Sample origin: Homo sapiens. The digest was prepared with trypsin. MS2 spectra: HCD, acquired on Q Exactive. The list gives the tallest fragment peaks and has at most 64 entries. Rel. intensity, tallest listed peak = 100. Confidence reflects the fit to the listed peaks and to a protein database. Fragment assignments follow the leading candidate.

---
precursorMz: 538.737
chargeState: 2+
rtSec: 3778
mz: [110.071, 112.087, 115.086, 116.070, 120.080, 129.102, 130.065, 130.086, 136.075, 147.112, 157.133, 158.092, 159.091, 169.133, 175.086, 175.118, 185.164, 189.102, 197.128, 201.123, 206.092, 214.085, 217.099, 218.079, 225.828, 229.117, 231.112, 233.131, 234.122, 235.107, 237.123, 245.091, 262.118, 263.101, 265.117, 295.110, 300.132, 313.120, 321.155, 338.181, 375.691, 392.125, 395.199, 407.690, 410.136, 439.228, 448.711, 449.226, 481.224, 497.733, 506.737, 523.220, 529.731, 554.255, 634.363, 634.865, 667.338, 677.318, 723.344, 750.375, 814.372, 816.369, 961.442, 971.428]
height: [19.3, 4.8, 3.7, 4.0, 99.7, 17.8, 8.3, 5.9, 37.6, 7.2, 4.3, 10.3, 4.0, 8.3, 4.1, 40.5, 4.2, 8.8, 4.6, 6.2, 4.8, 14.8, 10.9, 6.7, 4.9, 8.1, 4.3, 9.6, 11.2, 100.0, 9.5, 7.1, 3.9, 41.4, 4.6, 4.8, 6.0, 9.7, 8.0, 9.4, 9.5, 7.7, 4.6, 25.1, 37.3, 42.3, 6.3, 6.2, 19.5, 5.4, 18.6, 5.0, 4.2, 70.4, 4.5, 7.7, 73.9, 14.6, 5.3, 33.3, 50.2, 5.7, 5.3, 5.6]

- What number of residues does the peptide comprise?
  A total of 8 residues.

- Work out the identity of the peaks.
  175.12 y1
338.18 y2
439.23 y3
554.26 y4
667.34 y5
814.37 y6
407.69 y6++
961.44 y7
481.22 y7++
263.10 b2
410.14 b3
523.22 b4
158.09 y1-NH3
321.16 y2-NH3
750.38 y6-CH4SO
375.69 y6-CH4SO++
449.23 y7-CH4SO++
245.09 b2-H2O
392.13 b3-H2O
235.11 a2
506.74 p-CH4SO++
529.73 p-H2O++
201.12 internal ID-CO
229.12 internal ID
237.12 internal TY-CO
265.12 internal TY
295.11 internal FM[Oxidation]
112.09 immonium R-NH3
120.08 immonium F
136.08 immonium Y

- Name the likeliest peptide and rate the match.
  N[Deamidated]FM[Oxidation]IDTYR (99%)